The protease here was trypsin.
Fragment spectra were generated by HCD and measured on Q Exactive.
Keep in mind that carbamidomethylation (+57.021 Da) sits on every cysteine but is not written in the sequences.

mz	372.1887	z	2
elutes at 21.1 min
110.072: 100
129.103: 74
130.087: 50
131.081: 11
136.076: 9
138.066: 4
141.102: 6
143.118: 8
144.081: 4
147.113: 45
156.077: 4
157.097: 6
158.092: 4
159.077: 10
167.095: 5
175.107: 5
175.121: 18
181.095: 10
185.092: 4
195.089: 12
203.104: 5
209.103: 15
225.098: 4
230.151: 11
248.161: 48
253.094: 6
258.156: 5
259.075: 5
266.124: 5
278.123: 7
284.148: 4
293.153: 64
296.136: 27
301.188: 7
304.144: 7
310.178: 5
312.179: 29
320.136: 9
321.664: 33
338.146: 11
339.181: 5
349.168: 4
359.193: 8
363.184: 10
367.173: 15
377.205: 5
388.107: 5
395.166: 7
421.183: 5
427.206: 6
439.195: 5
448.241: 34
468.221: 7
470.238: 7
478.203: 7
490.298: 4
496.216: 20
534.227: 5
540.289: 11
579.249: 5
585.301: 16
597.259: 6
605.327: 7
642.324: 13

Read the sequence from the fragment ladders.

Given a precursor m/z of 372.1887 and a charge of 2+, the neutral mass equals 742.363 Da.

Here is the y series, read from the C-terminus and starting from water plus a proton (19.018):
y1 147.113: +128.095 = K
y2 248.161: +101.048 = T
y3 377.205: +129.044 = E
y4 448.241: +71.036 = A
y5 585.301: +137.060 = H
y6 642.324: +57.023 = G
Subtracting the last y ion from MH+: 101.05 = T

b series read N-terminus first; origin at a proton (1.007):
b2 159.077: +158.070 = a gap that fits A + S, or G + T (order open)
b3 296.136: +137.059 = H
b4 367.173: +71.037 = A
b5 496.216: +129.043 = E
b6 597.259: +101.043 = T
From the last b ion up to MH+ less water: 128.10 = K

The peptide assignment is TGHAETK, for which the calculated mass is 742.361 Da.

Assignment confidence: confident
Annotated peaks: y1 +K at 147.11, y2 +T at 248.16, y3 +E at 377.21, y4 +A at 448.24, y5 +H at 585.30, y5++ at 293.15, y6 +G at 642.32, y6++ at 321.66, b2 +TG at 159.08, b3 +H at 296.14, b4 +A at 367.17, b5 +E at 496.22, b6 +T at 597.26, y1-H2O at 129.10, y1-NH3 at 130.09, y2-H2O at 230.15, y3-H2O at 359.19, y5-H2O++ at 284.15, b3-H2O at 278.12, b5-H2O at 478.20, b6-H2O at 579.25, a2 at 131.08, a5 at 468.22, prec-H2O++ at 363.18, internal GH-CO at 167.10, internal GH at 195.09, internal HA at 209.10, internal GHA at 266.12, internal HAE-H2O at 320.14, internal HAE at 338.15, internal GHAE at 395.17, internal HAET at 439.20, Imm-H at 110.07